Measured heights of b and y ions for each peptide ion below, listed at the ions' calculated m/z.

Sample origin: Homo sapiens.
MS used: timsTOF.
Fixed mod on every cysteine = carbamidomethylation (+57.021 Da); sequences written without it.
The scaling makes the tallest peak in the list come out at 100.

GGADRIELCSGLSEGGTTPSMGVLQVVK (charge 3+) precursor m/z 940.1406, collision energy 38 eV
246.181 59 y_2
529.307 100 y_10++
558.759 59 b_11++
586.392 33 y_5
615.301 55 b_12++
658.817 59 b_13++
685.461 52 y_6
699.342 65 b_7
723.338 68 b_14++
742.482 32 y_7
751.849 38 b_15++
812.426 75 b_8
881.407 41 b_18++
960.555 25 y_9
972.457 58 b_9
973.450 48 b_20++
1057.607 14 y_10
1059.489 36 b_10
1158.655 48 y_11
1502.788 45 y_15
1589.820 25 y_16